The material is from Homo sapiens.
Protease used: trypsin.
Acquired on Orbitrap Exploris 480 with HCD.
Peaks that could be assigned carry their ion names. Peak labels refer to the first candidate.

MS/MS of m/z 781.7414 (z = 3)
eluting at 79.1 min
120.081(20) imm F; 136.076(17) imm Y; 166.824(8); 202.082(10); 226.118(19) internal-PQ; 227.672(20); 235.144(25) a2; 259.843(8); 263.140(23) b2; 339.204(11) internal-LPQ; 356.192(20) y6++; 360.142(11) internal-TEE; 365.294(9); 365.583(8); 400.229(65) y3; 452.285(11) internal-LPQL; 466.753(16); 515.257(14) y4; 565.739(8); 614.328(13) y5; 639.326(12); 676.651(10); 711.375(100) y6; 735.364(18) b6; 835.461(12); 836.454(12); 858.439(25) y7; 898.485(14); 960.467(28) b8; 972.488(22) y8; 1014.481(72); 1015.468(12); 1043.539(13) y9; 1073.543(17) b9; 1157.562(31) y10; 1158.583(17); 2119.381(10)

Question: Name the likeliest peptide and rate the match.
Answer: YVTEELPQLINANFPVDPQR (0.99)

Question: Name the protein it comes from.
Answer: S-formylglutathione hydrolase (ESD, P10768), residues 123 to 142.

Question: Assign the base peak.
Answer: m/z 711.375 = y6; the last 6 residues (PVDPQR), charge 1+.